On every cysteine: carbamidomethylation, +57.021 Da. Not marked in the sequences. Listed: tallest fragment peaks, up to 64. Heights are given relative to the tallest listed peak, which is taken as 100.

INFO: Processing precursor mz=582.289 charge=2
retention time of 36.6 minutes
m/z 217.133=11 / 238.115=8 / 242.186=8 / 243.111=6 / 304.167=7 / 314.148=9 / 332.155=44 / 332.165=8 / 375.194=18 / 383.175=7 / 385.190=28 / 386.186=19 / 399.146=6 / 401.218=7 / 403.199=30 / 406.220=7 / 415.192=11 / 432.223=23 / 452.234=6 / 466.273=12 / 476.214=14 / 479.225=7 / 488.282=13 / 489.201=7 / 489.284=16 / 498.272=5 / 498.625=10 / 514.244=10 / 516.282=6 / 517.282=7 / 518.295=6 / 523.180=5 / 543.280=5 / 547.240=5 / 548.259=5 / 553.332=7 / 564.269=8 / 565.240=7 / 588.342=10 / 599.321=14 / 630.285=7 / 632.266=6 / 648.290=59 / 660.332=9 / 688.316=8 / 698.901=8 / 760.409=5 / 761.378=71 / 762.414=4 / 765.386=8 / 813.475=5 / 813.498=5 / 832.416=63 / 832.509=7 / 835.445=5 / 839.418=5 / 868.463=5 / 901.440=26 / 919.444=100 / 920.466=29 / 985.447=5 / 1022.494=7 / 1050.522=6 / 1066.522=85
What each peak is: 432.223: y4, 547.240: y5, 648.290: y6, 761.378: y7, 832.416: y8, 919.444: y9, 1066.522: y10, 332.165: b3, 403.199: b4, 516.282: b5, 415.192: y4-NH3, 630.285: y6-H2O, 901.440: y9-H2O, 314.148: b3-H2O, 385.190: b4-H2O, 498.272: b5-H2O, 599.321: b6-H2O, 217.133: a2, 304.167: a3
Ranking:
1. PFSAITDAEGR | firm, 99%
Modifications: none; Matched intensity: 58%; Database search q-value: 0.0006; Precursor neutral mass: 1162.563 Da

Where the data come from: Sample: Flavobacterium johnsoniae. Recorded for this sample: medium: CYE medium. Enzymatic digestion was performed using trypsin. Data acquired on timsTOF Pro.